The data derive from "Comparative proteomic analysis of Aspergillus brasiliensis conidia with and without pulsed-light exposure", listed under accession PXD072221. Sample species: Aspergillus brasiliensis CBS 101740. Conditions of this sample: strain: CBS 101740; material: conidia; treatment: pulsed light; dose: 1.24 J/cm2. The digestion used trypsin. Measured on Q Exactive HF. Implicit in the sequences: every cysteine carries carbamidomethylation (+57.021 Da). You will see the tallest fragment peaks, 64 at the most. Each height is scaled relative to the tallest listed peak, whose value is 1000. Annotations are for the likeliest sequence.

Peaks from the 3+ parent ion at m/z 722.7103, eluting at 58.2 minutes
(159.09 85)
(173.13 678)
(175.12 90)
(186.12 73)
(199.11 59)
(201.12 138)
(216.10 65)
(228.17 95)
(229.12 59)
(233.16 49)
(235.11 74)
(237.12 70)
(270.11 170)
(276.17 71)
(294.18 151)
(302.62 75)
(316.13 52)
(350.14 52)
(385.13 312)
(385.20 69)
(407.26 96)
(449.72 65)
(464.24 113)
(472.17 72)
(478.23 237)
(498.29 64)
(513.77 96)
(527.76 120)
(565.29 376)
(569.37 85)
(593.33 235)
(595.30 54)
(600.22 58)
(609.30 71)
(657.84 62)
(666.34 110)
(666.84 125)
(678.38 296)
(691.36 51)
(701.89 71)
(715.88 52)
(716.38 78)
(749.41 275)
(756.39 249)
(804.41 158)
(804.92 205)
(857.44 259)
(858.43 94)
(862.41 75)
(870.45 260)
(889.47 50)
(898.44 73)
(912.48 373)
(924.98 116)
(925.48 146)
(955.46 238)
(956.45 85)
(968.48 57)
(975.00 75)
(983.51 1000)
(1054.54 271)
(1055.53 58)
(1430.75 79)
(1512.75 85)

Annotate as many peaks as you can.
175.12 [y1 +R]; 276.17 [y2 +T]; 464.24 [y4 +ST]; 565.29 [y5 +T]; 678.38 [y6 +I]; 749.41 [y7 +A]; 912.48 [y8 +Y]; 1512.75 [y14]; 870.45 [y16++ +AR]; 983.51 [y18++ +PE]; 201.12 [b2 +TV]; 975.00 [y18-NH3++]; 173.13 [a2]; 235.11 [int YA]

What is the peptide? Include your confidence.
TVPEARPFAEGVYAITSTTR [confident, 99%]